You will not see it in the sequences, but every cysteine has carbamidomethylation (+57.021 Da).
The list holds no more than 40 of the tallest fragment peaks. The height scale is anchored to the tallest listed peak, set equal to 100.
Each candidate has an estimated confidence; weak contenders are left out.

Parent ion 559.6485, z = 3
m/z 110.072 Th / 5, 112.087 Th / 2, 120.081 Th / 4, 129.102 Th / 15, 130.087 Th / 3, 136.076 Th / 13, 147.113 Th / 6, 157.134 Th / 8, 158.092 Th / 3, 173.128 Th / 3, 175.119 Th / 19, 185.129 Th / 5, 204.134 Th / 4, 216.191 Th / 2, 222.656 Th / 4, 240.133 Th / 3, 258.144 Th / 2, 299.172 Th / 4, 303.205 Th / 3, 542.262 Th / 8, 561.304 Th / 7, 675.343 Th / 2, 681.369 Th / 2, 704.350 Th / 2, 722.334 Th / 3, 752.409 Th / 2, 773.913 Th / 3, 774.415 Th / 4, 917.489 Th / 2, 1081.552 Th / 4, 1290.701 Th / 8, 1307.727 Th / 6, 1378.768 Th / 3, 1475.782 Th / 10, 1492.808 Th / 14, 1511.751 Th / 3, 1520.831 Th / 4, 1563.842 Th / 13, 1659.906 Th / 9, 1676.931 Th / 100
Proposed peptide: LANAPRPGGNVGEIRR
Confidence: high, 90%
Mods: none | Chemical formula: C70H121N27O21 | Calculated mass: 1675.9230 Da | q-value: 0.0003 | From protein: Peroxidase (LOC100840693, I1J3Q5) | Location: 295-310 | Observed mass: 1675.924 Da | Residues whose order the peaks leave open: P5-E13, I14-R15
Identified fragments: 1676.931 = precursor; 175.119 = y1; 1492.808 = y14; 1563.842 = y15; 1475.782 = y14-NH3; 1290.701 = y12-NH3; 157.134 = a2; 1307.727 = y12; 185.129 = b2; 222.656 = y3^2; 774.415 = y15-NH3^2+i; 299.172 = b3; 773.913 = y15-NH3^2; 1378.768 = y13; 158.092 = y1-NH3; 112.087 = R-NH3 immonium; 681.369 = y13-NH3^2

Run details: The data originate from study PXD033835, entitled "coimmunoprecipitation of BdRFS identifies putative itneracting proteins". Source organism: Brachypodium distachyon. The proteins were cleaved with trypsin. Instrument = Q Exactive HF. Charge deconvolution was applied to those fragments whose charge was readable.